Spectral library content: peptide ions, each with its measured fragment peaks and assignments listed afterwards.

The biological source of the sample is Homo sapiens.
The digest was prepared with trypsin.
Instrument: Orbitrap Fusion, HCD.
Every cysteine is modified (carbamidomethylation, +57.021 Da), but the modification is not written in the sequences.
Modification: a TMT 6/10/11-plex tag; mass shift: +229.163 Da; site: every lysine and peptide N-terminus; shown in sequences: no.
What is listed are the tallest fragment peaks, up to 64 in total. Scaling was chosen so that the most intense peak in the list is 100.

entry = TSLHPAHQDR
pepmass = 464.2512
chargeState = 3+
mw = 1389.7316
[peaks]
110.071 <80> imm. H
141.102 <9> internal PA-CO
158.092 <2> y1-NH3
167.056 <2>
169.097 <5> internal PA
173.462 <2>
175.119 <21> y1
209.103 <3> internal AH
223.064 <6>
225.043 <2>
230.170 <4> whole tag
260.617 <2>
266.125 <3> internal HQ
278.135 <29> y4²⁺
290.146 <3> y2
306.156 <4> internal HPA
312.705 <2>
313.654 <11> y5²⁺
318.646 <4>
320.703 <3>
331.218 <5> b1
334.700 <14> b4²⁺
343.014 <2>
353.175 <2> y6-H2O²⁺
353.667 <2> y6-NH3²⁺
359.028 <7>
361.026 <26>
362.180 <42> y6²⁺
381.152 <3> internal HQD
383.226 <2> b5²⁺
390.254 <3> a2
400.239 <4> b2-H2O
401.178 <2> y3-NH3
418.205 <16> y3
418.250 <38> b2
418.744 <4> b6²⁺
421.704 <2> y7-H2O²⁺
429.088 <4>
431.086 <11>
435.277 <3>
458.600 <4>
485.329 <2>
495.230 <2>
501.323 <3>
503.339 <30> a3
513.323 <9> b3-H2O
530.331 <4>
531.334 <100> b3
538.236 <4> y4-NH3
549.242 <6> internal PAHQD
555.263 <44> y4
566.269 <2>
608.821 <3> b9²⁺
609.270 <2> y5-NH3
617.830 <2>
626.301 <37> y5
636.285 <3>
640.398 <23> a4
663.321 <2>
668.394 <35> b4
705.346 <2> y6-H2O
706.328 <6> y6-NH3
723.354 <82> y6
836.481 <2> b6
Estimated confidence: almost certain